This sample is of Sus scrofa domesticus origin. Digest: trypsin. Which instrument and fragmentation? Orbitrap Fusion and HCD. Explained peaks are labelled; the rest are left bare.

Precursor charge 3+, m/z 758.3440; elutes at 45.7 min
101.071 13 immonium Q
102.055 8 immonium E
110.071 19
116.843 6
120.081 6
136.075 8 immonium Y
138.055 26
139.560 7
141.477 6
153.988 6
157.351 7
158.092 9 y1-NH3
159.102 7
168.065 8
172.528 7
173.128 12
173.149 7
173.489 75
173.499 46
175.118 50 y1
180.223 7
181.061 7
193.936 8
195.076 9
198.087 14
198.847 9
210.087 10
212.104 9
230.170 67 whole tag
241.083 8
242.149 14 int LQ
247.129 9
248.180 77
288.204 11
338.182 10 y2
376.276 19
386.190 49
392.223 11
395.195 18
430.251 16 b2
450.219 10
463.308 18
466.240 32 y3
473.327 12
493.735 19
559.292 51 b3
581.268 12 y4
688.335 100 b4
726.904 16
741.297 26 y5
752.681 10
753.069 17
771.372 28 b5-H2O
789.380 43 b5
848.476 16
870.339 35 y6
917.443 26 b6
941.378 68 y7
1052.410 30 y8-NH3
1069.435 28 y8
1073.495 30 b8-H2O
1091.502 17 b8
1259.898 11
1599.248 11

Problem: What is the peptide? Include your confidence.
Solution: (+229.16)-EAEETQSSLQAEC(+57.02)DQYR
Certainty: 99%

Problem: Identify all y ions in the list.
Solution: y1, y2, y3, y4, y5, y6, y7 and y8.

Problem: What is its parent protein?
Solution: Ribosome-binding protein 1 (RRBP1, A0A0B8RVJ1), residues 1204 to 1220.

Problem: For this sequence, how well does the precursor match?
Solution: Using the theoretical m/z of 758.3445, one obtains an error of -0.7 ppm.